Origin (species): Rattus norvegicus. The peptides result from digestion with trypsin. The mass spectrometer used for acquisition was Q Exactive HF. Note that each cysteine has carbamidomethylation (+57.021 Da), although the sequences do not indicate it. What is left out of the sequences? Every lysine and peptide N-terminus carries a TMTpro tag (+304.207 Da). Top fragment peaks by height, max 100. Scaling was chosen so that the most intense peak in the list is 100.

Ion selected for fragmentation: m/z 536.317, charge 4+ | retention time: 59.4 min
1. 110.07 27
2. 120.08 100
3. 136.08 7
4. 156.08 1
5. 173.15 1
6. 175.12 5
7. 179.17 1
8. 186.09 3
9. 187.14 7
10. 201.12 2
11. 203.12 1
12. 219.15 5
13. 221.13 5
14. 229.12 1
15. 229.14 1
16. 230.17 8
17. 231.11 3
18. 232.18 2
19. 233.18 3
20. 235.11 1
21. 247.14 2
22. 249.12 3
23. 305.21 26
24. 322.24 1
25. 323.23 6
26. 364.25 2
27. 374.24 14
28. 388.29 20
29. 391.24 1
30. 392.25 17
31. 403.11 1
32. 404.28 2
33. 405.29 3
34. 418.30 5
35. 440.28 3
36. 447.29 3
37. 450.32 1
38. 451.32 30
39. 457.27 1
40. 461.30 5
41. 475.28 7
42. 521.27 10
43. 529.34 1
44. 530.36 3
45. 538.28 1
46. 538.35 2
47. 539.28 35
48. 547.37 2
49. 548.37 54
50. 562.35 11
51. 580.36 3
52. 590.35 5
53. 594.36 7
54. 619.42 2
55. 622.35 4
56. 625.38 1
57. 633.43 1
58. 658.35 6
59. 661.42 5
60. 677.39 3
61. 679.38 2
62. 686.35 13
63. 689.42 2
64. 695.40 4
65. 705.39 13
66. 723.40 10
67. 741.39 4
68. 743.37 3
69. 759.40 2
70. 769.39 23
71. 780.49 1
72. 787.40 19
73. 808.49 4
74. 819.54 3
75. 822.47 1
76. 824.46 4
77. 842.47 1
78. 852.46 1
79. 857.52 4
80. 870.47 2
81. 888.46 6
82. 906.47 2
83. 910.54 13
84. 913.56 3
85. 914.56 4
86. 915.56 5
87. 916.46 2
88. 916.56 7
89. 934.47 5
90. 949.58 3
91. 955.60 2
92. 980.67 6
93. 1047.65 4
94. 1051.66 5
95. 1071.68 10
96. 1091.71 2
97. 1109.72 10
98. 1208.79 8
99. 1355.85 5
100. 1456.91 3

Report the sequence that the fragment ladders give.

Precursor m/z = 536.317, charge = 4+, neutral mass = 2141.239 Da.

y-ion ladder, read starting at the C-terminus, from H2O plus a proton (19.018):
y1 451.32: +432.30 = K(+304.21)
y2 548.37: +97.05 = P
y3 980.67: +432.30 = K(+304.21)
y4 1109.72: +129.05 = E
y5 1208.79: +99.07 = V
y6 1355.85: +147.06 = F
y7 1456.91: +101.06 = T
Step from the final y ion to the whole peptide (MH+): 685.34 = a gap, not read here

With a proton (1.007) as the starting point, the b ladder from the N-terminus reads:
b1 392.25: +391.24 = S with the terminal +304.21
b2 539.28: +147.03 = M(+15.99)
b3 686.35: +147.07 = F
b4 787.40: +101.05 = T
b5 934.47: +147.07 = F

The match is SM[Oxidation]FTFVEKPK (calculated mass 2141.238 Da).

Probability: 0.99
What each peak is: immonium F (120.08), internal-VE-CO (201.12), internal-FV-CO (219.15), internal-FT-CO (221.13), internal-VE (229.12), internal-FT-H2O (231.11), internal-FV (247.14), internal-FT (249.12), intact tag (305.21), a1 (364.25), b1 (392.25), y1 (451.32), b2-CH4SO (475.28), b2-H2O (521.27), y2-H2O (530.36), b2 (539.28), y2 (548.37), internal-EK (562.35), b3-CH4SO (622.35), a3 (658.35), internal-VEK (661.42), b3 (686.35), b4-CH4SO (723.40), a4 (759.40), b4-H2O (769.39), b4 (787.40), internal-FVEK (808.49), b5-CH4SO (870.47), a5 (906.47), b5-H2O (916.46), b5 (934.47), y3 (980.67), y4-H2O (1091.71), y4 (1109.72), y5 (1208.79), y6 (1355.85), y7 (1456.91)